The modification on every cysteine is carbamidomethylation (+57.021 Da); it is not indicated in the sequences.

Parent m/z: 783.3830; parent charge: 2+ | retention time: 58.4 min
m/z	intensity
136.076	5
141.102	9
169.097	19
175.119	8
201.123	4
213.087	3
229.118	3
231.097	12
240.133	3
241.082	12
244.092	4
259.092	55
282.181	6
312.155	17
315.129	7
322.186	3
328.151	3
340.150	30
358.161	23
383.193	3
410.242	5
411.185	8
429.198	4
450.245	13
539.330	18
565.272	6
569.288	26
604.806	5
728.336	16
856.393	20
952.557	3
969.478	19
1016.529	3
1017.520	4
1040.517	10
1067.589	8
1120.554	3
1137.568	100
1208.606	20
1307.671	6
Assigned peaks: 175.119: y1 +R | 322.186: y2 +F | 450.245: y3 +Q | 565.272: y4 +D | 728.336: y5 +Y | 856.393: y6 +Q | 969.478: y7 +L | 1040.517: y8 +A | 1137.568: y9 +P | 569.288: y9++ | 1208.606: y10 +A | 604.806: y10++ | 1307.671: y11 +V | 259.092: b2 +EE | 358.161: b3 +V | 429.198: b4 +A | 241.082: b2-H2O | 340.150: b3-H2O | 411.185: b4-H2O | 231.097: a2 | 141.102: int. AP-CO | 169.097: int. AP | 201.123: int. EV-CO | 229.118: int. EV | 240.133: int. APA | 244.092: int. DQ | 282.181: int. PAL | 410.242: int. PALQ | 136.076: imm. Y
Likeliest peptide: EEVAPALQYDQFR (99%)
Chemical formula: C70H104N18O23
Error: -0.5 ppm
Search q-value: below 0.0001
Protein match: Tetratricopeptide repeat protein (MXAN_4870, Q1D2U5)
Protein positions: 79-91
Precursor neutral mass: 1564.751 Da
Order not shown by the fragments: none

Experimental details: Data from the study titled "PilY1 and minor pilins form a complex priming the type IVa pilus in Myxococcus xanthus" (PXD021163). organism=Myxococcus xanthus DK 1622. Conditions of this sample: strain: DK1622 derivative. Peptides were produced with trypsin as the protease. Spectra were acquired on Q Exactive.